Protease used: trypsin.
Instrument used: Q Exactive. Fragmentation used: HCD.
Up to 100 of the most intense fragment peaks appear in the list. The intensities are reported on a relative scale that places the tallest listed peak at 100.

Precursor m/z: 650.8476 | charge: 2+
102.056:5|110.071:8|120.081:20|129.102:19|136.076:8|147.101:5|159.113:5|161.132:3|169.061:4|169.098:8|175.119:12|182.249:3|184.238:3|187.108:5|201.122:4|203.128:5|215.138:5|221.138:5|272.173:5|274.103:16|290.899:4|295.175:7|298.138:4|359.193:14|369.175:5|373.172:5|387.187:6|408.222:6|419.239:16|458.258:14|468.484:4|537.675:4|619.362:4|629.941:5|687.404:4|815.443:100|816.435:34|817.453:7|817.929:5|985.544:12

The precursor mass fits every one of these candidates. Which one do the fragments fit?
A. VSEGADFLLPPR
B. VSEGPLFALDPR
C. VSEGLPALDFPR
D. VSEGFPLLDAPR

Best fit: C
The matched b and y ions number 5 for A, 5 for B, 8 for C and 5 for D.

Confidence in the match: very high, 99%
Ions assigned: 175.119 -> y(1) | 272.173 -> y(2) | 419.239 -> y(3) | 815.443 -> y(7) | 408.222 -> y(7)++ | 985.544 -> y(9) | 187.108 -> b(2) | 373.172 -> b(4) | 169.098 -> b(2)-H2O | 298.138 -> b(3)-H2O | 159.113 -> a(2) | 274.103 -> int SEG | 387.187 -> int SEGL | 102.056 -> imm. E | 120.081 -> imm. F